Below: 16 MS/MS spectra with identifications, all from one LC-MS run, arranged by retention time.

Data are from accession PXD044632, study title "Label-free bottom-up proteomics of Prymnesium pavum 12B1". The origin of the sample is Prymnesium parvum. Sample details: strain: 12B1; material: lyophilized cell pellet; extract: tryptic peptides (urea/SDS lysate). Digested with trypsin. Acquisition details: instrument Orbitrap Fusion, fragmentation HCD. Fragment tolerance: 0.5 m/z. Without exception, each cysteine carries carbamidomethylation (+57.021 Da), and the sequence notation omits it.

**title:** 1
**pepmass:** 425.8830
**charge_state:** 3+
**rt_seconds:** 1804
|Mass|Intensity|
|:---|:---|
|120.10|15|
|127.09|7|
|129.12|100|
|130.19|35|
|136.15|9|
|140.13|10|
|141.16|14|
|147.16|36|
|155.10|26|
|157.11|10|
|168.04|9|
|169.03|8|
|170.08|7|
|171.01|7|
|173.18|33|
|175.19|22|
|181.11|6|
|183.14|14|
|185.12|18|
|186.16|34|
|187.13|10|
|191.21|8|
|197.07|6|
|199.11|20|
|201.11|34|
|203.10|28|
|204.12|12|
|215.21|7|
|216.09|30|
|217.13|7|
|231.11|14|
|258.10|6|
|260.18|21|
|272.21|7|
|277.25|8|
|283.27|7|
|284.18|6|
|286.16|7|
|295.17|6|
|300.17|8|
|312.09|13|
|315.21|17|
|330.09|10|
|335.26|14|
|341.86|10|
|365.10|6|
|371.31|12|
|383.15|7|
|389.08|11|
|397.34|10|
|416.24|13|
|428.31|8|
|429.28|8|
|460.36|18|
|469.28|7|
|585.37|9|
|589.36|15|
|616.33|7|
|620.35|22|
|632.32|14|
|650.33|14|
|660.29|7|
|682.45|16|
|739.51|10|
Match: GKTEAEAEAELK (prob. 99%)
Bonds covered: 7 of 11
What each peak is: 129.12 [y1-H2O] | 147.16 [y1] | 186.16 [b2] | 260.18 [y2] | 295.17 [y5²⁺] | 335.26 [b7-H2O²⁺] | 416.24 [b4] | 460.36 [y4] | 469.28 [b5-H2O] | 589.36 [y5] | 616.33 [b6] | 660.29 [y6]

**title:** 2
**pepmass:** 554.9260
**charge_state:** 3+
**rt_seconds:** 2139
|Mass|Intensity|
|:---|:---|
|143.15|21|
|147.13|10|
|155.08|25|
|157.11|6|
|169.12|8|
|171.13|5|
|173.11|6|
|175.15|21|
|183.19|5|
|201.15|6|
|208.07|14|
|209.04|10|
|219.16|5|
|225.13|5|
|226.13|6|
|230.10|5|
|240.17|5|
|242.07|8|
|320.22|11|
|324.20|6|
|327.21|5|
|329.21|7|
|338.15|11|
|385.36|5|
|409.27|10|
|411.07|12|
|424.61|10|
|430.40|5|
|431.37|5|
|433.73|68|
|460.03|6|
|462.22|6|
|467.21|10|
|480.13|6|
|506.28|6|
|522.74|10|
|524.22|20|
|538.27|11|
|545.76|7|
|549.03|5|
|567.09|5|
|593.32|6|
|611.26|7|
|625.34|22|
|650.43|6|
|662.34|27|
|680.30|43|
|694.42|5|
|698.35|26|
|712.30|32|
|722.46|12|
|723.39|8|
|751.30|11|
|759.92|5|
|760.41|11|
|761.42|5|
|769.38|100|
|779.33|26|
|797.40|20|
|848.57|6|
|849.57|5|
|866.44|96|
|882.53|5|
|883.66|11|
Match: ISHADSSVPGSSAYER (prob. 99%)
Bonds covered: 13 of 15
What each peak is: 157.11 [y1-H2O] | 173.11 [a2] | 175.15 [y1] | 183.19 [b2-H2O] | 201.15 [b2] | 320.22 [b3-H2O] | 338.15 [b3] | 409.27 [b4] | 433.73 [y8²⁺] | 467.21 [y3] | 506.28 [b5-H2O] | 524.22 [b5] | 538.27 [y4] | 593.32 [b6-H2O] | 611.26 [b6] | 625.34 [y5] | 680.30 [b14²⁺ or b7-H2O] | 694.42 [y6-H2O] | 698.35 [b7] | 712.30 [y6] | 751.30 [y7-H2O] | 769.38 [y7] | 797.40 [b8] | 866.44 [y8]

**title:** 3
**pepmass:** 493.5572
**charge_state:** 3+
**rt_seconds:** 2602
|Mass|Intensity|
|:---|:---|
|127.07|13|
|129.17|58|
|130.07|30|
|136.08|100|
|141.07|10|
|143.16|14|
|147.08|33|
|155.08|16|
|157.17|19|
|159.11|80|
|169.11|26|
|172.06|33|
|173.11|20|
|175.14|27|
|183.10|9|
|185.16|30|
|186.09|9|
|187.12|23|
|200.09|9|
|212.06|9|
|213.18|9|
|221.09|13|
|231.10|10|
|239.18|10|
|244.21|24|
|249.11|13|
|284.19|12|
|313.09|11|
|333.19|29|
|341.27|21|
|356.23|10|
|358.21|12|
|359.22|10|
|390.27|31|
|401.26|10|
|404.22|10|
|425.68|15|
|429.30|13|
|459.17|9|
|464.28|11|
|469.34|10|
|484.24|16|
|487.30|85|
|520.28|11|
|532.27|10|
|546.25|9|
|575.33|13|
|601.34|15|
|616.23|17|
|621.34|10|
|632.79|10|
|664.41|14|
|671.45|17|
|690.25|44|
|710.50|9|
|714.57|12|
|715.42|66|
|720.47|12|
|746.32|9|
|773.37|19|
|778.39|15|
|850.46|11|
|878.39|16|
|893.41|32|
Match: VDDRDNYNPGWK (prob. 99%)
Bonds covered: 9 of 11
What each peak is: 129.17 [y1-H2O] | 136.08 [Imm-Y] | 147.08 [y1] | 159.11 [Imm-W] | 187.12 [a2] | 333.19 [y2] | 358.21 [b6²⁺] | 390.27 [y3] | 487.30 [y4] | 575.33 [y9²⁺] | 601.34 [y5] | 632.79 [y10²⁺] | 690.25 [y11²⁺] | 715.42 [b6] | 878.39 [y7 or b7]

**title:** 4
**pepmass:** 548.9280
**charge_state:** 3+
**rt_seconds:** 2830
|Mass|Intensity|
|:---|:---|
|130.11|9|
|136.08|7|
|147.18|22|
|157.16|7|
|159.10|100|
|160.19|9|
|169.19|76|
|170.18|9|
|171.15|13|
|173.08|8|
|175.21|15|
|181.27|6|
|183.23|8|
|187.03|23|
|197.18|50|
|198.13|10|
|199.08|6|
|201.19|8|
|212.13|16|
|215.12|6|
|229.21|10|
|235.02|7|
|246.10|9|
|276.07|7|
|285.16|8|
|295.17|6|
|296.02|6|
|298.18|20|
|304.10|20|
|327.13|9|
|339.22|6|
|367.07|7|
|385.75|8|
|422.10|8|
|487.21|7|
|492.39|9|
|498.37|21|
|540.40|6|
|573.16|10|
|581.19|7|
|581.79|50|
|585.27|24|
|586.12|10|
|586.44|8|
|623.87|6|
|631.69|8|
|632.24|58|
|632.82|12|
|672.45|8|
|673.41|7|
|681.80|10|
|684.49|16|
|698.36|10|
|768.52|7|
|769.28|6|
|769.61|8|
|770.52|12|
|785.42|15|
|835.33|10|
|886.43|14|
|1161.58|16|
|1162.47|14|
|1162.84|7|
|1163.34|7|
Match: SVPVTPNDHIYCSR (prob. 99%)
Bonds covered: 9 of 13
What each peak is: 136.08 [Imm-Y] | 157.16 [y1-H2O] | 159.10 [a2] | 169.19 [b2-H2O] | 175.21 [y1] | 187.03 [b2] | 339.22 [b7-H2O²⁺] | 422.10 [y3] | 487.21 [y12³⁺] | 585.27 [y4] | 586.12 [y4 iso1] | 632.24 [y10²⁺] | 672.45 [y11-H2O²⁺] | 681.80 [y11²⁺] | 698.36 [y5] | 770.52 [y13-H2O²⁺] | 835.33 [y6] | 1161.58 [y9] | 1162.47 [y9 iso1]

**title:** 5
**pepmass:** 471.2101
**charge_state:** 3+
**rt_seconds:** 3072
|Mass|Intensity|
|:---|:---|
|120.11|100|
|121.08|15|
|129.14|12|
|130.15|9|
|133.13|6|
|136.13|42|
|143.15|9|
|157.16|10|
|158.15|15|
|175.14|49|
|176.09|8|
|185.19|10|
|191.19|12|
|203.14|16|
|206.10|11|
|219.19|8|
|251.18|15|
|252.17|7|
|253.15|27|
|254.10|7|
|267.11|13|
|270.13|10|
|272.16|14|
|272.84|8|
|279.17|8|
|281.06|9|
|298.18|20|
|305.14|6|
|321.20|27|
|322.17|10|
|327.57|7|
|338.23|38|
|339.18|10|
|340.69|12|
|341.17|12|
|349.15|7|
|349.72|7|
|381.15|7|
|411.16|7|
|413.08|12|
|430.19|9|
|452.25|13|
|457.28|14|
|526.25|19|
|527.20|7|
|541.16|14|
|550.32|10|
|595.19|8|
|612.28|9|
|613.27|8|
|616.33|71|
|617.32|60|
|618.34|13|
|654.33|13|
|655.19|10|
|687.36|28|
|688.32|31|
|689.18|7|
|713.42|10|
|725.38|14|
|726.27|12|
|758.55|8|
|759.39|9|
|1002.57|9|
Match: LCHDQAAFMYR (prob. 99%)
Bonds covered: 7 of 10
What each peak is: 120.11 [Imm-F] | 136.13 [Imm-Y] | 157.16 [y1-H2O] | 158.15 [y1-NH3] | 175.14 [y1] | 206.10 [b3²⁺] | 321.20 [y2-NH3] | 327.57 [b5²⁺] | 338.23 [y2] | 411.16 [b3] | 452.25 [y3-NH3] | 526.25 [b4] | 527.20 [b4 iso1] | 616.33 [y4] | 654.33 [b5] | 687.36 [y5] | 725.38 [b6]

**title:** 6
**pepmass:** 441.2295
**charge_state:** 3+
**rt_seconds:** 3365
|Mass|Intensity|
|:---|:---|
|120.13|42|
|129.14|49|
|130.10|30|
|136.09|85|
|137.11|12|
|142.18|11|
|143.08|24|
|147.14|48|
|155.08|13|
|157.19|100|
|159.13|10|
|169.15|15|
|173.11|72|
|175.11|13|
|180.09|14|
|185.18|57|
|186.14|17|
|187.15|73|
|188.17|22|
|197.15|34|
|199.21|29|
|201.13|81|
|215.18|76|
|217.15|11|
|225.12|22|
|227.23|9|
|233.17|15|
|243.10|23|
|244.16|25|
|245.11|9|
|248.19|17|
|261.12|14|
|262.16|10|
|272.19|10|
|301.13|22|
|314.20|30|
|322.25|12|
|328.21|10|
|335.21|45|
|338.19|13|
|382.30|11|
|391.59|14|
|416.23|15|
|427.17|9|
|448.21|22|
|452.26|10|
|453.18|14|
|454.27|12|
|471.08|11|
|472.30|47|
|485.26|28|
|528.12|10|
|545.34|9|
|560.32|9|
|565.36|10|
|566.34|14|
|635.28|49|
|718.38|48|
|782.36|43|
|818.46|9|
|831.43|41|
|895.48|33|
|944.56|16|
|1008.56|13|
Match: LAELLM(+15.99)YHSTK (prob. 99%)
Bonds covered: 9 of 10
What each peak is: 129.14 [y1-H2O] | 136.09 [Imm-Y] | 147.14 [y1] | 157.19 [a2] | 185.18 [b2] | 248.19 [y2] | 314.20 [b3] | 335.21 [y3] | 391.59 [y6²⁺] | 448.21 [y7²⁺] | 472.30 [y4] | 485.26 [b8-H2O²⁺] | 635.28 [y5] | 782.36 [y6] | 895.48 [y7] | 1008.56 [y8]

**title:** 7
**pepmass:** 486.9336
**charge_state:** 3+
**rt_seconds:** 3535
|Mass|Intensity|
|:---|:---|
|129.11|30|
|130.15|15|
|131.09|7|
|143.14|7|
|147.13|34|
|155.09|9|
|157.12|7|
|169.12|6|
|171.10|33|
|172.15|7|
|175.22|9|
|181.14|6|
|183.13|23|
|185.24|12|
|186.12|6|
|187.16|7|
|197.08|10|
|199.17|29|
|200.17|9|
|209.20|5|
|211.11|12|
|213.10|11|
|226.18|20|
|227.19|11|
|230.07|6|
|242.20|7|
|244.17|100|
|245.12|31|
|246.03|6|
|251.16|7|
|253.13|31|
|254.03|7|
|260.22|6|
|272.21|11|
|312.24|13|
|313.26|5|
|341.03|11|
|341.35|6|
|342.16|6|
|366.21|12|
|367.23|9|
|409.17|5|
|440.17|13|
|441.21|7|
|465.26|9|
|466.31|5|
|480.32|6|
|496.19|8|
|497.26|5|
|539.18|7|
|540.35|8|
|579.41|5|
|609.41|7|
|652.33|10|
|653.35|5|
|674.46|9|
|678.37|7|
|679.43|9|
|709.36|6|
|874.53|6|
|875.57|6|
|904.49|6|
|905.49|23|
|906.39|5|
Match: TPLPDQVVIHDPK (prob. 99%)
Bonds covered: 9 of 12
What each peak is: 129.11 [y1-H2O] | 147.13 [y1] | 171.10 [a2] | 181.14 [b2-H2O] | 199.17 [b2] | 226.18 [y2-H2O] | 244.17 [y2] | 312.24 [b3] | 409.17 [b4] | 496.19 [y4] | 609.41 [y5] | 652.33 [b6] | 653.35 [b6 iso1] | 679.43 [y12²⁺]

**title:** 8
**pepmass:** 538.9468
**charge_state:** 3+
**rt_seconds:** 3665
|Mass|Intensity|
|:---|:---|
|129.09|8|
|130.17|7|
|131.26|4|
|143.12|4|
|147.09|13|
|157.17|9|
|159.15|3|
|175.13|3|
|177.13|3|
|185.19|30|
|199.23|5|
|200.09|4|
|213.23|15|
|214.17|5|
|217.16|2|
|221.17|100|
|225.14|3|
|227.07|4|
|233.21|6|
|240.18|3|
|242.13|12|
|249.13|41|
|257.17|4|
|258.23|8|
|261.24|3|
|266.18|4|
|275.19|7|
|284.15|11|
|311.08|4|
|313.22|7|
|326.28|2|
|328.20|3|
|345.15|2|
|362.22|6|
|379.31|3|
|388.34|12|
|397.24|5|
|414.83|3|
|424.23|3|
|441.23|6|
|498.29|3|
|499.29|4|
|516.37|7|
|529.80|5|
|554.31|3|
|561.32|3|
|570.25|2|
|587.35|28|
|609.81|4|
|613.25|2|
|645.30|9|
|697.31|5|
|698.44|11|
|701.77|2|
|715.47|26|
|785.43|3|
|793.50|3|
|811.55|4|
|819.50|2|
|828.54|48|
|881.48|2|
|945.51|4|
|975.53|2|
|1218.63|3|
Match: VLLAGDTCQM(+15.99)IIHK (prob. 99%)
Bonds covered: 7 of 13
What each peak is: 129.09 [y1-H2O] | 147.09 [y1] | 185.19 [a2] | 213.23 [b2] | 266.18 [y2-H2O] | 284.15 [y2] | 326.28 [b3] | 388.34 [y9³⁺] | 645.30 [y11²⁺] | 701.77 [y12²⁺] | 785.43 [y6] | 945.51 [y7]

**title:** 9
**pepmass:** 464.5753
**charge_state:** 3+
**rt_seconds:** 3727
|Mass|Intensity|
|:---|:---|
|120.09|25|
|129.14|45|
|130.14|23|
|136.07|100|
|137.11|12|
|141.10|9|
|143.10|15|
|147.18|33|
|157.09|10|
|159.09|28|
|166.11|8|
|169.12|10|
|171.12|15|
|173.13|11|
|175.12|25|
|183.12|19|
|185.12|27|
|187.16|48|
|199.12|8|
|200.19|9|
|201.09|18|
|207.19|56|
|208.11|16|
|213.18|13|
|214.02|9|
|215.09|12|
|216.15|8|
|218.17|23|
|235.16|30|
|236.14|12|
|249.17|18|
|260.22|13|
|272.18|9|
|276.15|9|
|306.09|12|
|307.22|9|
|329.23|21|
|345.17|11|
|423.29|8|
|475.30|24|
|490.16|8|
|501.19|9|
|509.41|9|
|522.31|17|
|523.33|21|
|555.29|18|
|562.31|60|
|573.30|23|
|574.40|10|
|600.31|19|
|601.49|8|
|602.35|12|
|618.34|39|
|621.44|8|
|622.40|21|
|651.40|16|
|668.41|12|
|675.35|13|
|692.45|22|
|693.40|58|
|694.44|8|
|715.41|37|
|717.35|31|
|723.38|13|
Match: KCITDVLSGAEAK (prob. 99%)
Bonds covered: 7 of 12
What each peak is: 129.14 [y1-H2O] | 147.18 [y1] | 200.19 [y2-H2O] | 218.17 [y2] | 272.18 [b2-NH3] | 329.23 [y3-H2O or y7-H2O²⁺] | 475.30 [y5] | 523.33 [b10²⁺] | 562.31 [y6] | 600.31 [b5-H2O] | 601.49 [b5-H2O iso1] | 618.34 [b5] | 675.35 [y7] | 717.35 [b6]

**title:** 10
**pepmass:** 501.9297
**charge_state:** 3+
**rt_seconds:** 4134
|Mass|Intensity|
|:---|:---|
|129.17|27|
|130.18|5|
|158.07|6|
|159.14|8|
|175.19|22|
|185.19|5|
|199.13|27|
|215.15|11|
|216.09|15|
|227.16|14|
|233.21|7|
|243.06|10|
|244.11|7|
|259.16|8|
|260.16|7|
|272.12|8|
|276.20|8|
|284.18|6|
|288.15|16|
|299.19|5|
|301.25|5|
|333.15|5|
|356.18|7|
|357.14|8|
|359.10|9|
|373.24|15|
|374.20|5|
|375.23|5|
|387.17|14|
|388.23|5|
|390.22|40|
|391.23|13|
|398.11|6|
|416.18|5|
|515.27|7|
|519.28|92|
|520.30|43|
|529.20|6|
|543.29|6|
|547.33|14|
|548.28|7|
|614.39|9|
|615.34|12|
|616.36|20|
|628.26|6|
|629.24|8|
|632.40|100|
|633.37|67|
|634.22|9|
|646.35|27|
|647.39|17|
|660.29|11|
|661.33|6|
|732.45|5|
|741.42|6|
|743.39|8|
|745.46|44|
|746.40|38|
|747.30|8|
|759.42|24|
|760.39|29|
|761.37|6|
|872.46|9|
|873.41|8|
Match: MKDGDVLLLENTR (prob. 99%)
Bonds covered: 9 of 12
What each peak is: 175.19 [y1] | 259.16 [y2-NH3] | 276.20 [y2] | 357.14 [b3-H2O] | 373.24 [y6²⁺ or y3-NH3] | 375.23 [b3] | 390.22 [y3] | 391.23 [y3 iso1] | 519.28 [y4] | 520.30 [y4 iso1] | 529.20 [b5-H2O] | 547.33 [b5] | 632.40 [y5] | 646.35 [b6] | 741.42 [b7-H2O] | 745.46 [y6] | 759.42 [b7] | 872.46 [b8]

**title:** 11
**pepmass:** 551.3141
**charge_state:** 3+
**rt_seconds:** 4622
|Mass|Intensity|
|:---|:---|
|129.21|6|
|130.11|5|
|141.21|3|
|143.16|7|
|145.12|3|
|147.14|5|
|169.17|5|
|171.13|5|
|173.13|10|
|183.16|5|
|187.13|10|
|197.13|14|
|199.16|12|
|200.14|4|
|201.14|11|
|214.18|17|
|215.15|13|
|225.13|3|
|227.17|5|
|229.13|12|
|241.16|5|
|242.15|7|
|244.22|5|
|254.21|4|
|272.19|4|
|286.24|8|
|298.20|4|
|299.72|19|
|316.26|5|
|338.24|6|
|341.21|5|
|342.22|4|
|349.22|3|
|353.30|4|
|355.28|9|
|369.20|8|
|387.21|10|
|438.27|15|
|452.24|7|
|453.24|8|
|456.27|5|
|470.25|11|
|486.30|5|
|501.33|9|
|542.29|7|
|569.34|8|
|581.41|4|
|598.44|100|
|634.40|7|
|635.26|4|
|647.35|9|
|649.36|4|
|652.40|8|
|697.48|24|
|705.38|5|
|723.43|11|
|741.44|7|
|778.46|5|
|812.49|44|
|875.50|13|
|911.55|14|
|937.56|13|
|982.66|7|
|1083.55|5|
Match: QLLDVTAVDVPTRPK (prob. 99%)
Bonds covered: 12 of 14
What each peak is: 129.21 [y1-H2O] | 147.14 [y1] | 214.18 [a2] | 225.13 [b2-NH3] | 227.17 [y2-NH3] | 242.15 [b2] | 244.22 [y2] | 299.72 [y5²⁺] | 338.24 [b3-NH3] | 349.22 [y6²⁺] | 355.28 [b3] | 452.24 [b4-H2O] | 453.24 [b4-NH3] | 456.27 [y8²⁺] | 470.25 [b4] | 501.33 [y4] | 542.29 [y10²⁺] | 569.34 [b5] | 581.41 [y5-NH3] | 598.44 [y5] | 649.36 [y12²⁺] | 652.40 [b6-H2O] | 697.48 [y6] | 723.43 [b7-H2O] | 741.44 [b7] | 812.49 [y7] | 911.55 [y8] | 937.56 [b9-H2O] | 982.66 [y9] | 1083.55 [y10]

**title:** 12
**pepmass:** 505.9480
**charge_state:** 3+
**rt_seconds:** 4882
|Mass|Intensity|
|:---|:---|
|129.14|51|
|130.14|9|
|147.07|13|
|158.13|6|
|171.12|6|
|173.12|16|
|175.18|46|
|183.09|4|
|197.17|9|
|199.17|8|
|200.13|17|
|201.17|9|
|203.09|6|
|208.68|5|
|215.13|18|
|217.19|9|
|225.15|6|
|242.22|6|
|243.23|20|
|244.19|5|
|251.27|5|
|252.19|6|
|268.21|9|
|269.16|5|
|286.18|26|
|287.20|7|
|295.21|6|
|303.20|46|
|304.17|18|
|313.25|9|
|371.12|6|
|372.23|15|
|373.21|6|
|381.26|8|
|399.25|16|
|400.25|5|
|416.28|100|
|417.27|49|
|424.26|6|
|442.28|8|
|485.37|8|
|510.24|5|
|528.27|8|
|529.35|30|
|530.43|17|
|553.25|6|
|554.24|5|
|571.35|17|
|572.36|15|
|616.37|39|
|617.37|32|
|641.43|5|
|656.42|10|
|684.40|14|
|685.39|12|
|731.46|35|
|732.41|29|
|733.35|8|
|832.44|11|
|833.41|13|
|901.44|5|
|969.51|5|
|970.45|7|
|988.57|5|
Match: AKLEELTDSLIQR (prob. 99%)
Bonds covered: 11 of 12
What each peak is: 158.13 [y1-NH3] | 175.18 [y1] | 183.09 [b2-NH3] | 200.13 [b2] | 208.68 [y3²⁺] | 286.18 [y2-NH3 or b5²⁺] | 295.21 [b3-H2O] | 303.20 [y2] | 313.25 [b3] | 399.25 [y3-NH3] | 400.25 [y3-NH3 iso1] | 416.28 [y3] | 424.26 [b4-H2O] | 442.28 [b4] | 485.37 [b9-H2O²⁺] | 529.35 [y4] | 553.25 [b5-H2O] | 571.35 [b5] | 616.37 [y5] | 684.40 [b6] | 731.46 [y6] | 832.44 [y7] | 969.51 [b9-H2O] | 970.45 [b9-NH3]

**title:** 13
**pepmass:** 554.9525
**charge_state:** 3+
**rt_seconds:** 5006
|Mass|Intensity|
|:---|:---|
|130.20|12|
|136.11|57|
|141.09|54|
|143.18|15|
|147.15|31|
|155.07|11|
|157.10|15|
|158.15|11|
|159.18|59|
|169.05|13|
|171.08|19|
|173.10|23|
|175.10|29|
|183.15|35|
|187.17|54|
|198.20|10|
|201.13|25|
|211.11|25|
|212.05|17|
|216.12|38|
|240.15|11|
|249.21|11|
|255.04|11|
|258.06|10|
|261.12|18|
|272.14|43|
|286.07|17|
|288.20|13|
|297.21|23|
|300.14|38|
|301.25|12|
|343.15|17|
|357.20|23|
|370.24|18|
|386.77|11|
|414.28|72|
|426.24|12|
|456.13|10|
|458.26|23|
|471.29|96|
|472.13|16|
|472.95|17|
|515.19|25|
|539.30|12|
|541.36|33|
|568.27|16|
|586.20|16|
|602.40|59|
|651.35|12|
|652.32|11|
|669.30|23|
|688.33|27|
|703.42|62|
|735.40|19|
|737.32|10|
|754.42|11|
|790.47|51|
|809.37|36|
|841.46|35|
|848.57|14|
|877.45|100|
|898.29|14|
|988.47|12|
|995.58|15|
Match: LWNTATVSSTMGPGIK (prob. 99%)
Bonds covered: 9 of 15
What each peak is: 147.15 [y1] | 159.18 [Imm-W] | 272.14 [a2] | 300.14 [b2] | 414.28 [y4 or b3] | 471.29 [y5] | 472.13 [y5 iso1] | 515.19 [b4] | 539.30 [y11²⁺] | 568.27 [b5-H2O] | 602.40 [y6] | 703.42 [y7] | 790.47 [y8] | 877.45 [y9]

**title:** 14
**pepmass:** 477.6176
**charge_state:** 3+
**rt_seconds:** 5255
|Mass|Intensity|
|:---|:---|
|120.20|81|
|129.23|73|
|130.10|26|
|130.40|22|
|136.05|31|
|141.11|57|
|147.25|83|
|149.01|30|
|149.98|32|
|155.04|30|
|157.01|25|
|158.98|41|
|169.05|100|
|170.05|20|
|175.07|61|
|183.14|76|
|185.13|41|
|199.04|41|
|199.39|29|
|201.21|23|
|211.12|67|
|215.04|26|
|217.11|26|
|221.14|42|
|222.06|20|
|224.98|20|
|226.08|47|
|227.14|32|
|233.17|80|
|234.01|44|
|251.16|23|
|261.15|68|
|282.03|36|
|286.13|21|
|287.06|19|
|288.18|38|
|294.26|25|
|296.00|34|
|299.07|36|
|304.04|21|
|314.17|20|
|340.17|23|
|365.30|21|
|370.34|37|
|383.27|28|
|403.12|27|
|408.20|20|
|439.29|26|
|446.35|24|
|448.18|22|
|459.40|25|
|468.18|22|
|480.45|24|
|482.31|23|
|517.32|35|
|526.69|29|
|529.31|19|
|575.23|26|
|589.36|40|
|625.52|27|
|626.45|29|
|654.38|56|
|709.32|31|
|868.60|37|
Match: LPAPLATIHAIASR (prob. 99%)
Bonds covered: 9 of 13
What each peak is: 175.07 [y1] | 183.14 [a2] | 211.12 [b2] | 314.17 [y9³⁺] | 446.35 [y4] | 517.32 [y5] | 526.69 [y10²⁺] | 575.23 [y11²⁺] | 654.38 [y6] | 868.60 [y8]

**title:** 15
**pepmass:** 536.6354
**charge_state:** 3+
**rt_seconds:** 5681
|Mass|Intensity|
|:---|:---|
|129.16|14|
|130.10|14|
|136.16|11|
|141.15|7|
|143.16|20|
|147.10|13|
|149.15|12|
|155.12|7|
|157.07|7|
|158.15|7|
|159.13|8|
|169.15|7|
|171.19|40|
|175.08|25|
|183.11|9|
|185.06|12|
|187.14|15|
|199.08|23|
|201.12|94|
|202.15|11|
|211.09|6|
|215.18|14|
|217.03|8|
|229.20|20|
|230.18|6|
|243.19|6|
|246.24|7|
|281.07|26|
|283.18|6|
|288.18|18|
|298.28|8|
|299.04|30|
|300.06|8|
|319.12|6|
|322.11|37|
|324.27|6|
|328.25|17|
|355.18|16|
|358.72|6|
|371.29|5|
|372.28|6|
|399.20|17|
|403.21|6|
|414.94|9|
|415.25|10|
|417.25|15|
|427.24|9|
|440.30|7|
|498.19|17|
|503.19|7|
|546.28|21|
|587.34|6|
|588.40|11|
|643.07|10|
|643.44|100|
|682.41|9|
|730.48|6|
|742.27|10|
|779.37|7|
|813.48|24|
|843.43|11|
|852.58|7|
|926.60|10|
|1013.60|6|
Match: VVEVAPSIGLPEELR (prob. 99%)
Bonds covered: 13 of 14
What each peak is: 157.07 [y1-H2O] | 158.15 [y1-NH3] | 171.19 [a2] | 175.08 [y1] | 199.08 [b2] | 288.18 [y2] | 298.28 [b6²⁺] | 322.11 [y5²⁺] | 328.25 [b3] | 417.25 [y3] | 427.24 [b4] | 498.19 [b5] | 546.28 [y4] | 587.34 [b12-H2O²⁺] | 643.44 [y5] | 682.41 [b7] | 813.48 [y7] | 852.58 [b9] | 926.60 [y8] | 1013.60 [y9]

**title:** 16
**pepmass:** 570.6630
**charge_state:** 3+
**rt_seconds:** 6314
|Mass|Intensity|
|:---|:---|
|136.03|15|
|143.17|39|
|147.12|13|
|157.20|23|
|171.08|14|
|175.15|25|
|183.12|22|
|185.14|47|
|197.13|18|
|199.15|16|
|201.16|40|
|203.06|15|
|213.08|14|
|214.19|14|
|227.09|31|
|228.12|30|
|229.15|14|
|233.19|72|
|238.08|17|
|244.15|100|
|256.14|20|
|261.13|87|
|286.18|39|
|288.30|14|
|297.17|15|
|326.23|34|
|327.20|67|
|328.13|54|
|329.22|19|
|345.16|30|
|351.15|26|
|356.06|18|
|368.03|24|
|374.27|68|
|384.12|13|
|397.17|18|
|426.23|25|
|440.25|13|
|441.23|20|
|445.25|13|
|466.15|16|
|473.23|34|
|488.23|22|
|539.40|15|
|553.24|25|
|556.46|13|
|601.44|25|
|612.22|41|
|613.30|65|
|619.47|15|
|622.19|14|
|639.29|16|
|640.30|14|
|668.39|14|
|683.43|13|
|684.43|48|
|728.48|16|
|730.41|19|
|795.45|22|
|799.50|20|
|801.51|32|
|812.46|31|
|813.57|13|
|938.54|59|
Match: LFLVPSAAVQLPETPK (prob. 99%)
Bonds covered: 10 of 15
What each peak is: 147.12 [y1] | 233.19 [a2] | 244.15 [y2] | 261.13 [b2] | 345.16 [y3] | 374.27 [b3] | 445.25 [a4] | 473.23 [b4] | 553.24 [y5-H2O] | 619.47 [y12²⁺] | 683.43 [b13²⁺] | 684.43 [y6] | 728.48 [b7] | 795.45 [y7-NH3] | 799.50 [b8] | 812.46 [y7] | 813.57 [y7 iso1]